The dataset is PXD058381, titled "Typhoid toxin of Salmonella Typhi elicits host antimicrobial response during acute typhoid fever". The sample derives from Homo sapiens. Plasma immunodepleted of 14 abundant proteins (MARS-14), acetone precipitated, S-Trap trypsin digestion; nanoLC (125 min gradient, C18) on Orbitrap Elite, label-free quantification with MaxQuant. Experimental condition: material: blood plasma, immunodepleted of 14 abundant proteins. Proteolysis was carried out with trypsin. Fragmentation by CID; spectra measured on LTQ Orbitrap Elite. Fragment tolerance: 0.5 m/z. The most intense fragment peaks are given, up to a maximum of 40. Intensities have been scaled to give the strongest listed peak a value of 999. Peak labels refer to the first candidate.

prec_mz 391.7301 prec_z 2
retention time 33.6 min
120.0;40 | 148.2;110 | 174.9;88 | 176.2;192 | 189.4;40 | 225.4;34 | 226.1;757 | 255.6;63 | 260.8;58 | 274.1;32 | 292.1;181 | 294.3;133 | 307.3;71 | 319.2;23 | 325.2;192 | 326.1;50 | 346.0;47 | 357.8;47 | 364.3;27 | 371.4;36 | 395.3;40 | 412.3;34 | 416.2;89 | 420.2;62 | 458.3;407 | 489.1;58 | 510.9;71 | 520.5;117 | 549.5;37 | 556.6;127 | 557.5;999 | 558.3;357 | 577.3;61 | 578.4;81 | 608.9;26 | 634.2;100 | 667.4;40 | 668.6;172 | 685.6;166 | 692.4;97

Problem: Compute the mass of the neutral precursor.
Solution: Multiplying (m/z − 1.00728) by 2 gives a neutral mass of 781.446 Da.

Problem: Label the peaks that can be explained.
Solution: 174.9 y1 | 274.1 y2 | 371.4 y3 | 458.3 y4 | 557.5 y5 | 685.6 y6 | 226.1 b2 | 325.2 b3 | 412.3 b4 | 667.4 y6-H2O | 307.3 b3-H2O | 395.3 b4-NH3 | 558.3 y5 isotope

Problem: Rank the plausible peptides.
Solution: PQVSPVR
Assignment confidence: secure
Alternative assignments: none in contention